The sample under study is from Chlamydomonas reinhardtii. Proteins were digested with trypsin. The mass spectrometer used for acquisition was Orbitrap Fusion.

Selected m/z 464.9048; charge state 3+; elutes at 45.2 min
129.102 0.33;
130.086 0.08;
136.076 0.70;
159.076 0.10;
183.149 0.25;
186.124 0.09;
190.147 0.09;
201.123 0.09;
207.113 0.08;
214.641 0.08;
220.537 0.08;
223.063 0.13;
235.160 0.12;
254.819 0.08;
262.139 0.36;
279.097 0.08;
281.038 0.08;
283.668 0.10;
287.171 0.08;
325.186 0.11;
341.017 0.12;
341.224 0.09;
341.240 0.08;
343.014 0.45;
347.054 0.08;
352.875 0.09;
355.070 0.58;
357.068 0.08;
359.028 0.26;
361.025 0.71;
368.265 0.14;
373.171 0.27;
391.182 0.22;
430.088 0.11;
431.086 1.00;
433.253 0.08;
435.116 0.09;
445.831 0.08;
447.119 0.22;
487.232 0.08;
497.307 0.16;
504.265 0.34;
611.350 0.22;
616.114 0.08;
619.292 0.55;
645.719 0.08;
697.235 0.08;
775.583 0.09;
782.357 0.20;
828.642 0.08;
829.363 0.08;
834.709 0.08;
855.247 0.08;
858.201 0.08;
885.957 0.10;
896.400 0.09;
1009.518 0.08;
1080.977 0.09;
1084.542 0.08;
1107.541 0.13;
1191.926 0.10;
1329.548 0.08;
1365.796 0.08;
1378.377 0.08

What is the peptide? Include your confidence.
TGKPINYDIEDK
Match probability: 0.99

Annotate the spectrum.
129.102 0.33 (y1-H2O);
130.086 0.08 (y1-NH3);
136.076 0.70 (immonium Y);
159.076 0.10 (b2);
183.149 0.25 (?);
186.124 0.09 (?);
190.147 0.09 (?);
201.123 0.09 (?);
207.113 0.08 (?);
214.641 0.08 (?);
220.537 0.08 (?);
223.063 0.13 (?);
235.160 0.12 (?);
254.819 0.08 (?);
262.139 0.36 (y2);
279.097 0.08 (?);
281.038 0.08 (?);
283.668 0.10 (?);
287.171 0.08 (b3);
325.186 0.11 (PIN internal);
341.017 0.12 (?);
341.224 0.09 (?);
341.240 0.08 (?);
343.014 0.45 (?);
347.054 0.08 (?);
352.875 0.09 (?);
355.070 0.58 (?);
357.068 0.08 (?);
359.028 0.26 (?);
361.025 0.71 (?);
368.265 0.14 (?);
373.171 0.27 (y3-H2O);
391.182 0.22 (y3);
430.088 0.11 (?);
431.086 1.00 (?);
433.253 0.08 (?);
435.116 0.09 (?);
445.831 0.08 (?);
447.119 0.22 (?);
487.232 0.08 (?);
497.307 0.16 (b5);
504.265 0.34 (y4);
611.350 0.22 (b6);
616.114 0.08 (?);
619.292 0.55 (y5);
645.719 0.08 (?);
697.235 0.08 (?);
775.583 0.09 (?);
782.357 0.20 (y6);
828.642 0.08 (?);
829.363 0.08 (?);
834.709 0.08 (?);
855.247 0.08 (?);
858.201 0.08 (?);
885.957 0.10 (?);
896.400 0.09 (y7);
1009.518 0.08 (?);
1080.977 0.09 (?);
1084.542 0.08 (?);
1107.541 0.13 (?);
1191.926 0.10 (?);
1329.548 0.08 (?);
1365.796 0.08 (?);
1378.377 0.08 (?)

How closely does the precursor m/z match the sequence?
Calculation gives m/z 464.9050, hence an error of -0.5 ppm.

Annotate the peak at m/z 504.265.
m/z 504.265 corresponds to y4, i.e. the last 4 residues (IEDK), charge 1+.

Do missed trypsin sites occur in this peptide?
No site was missed.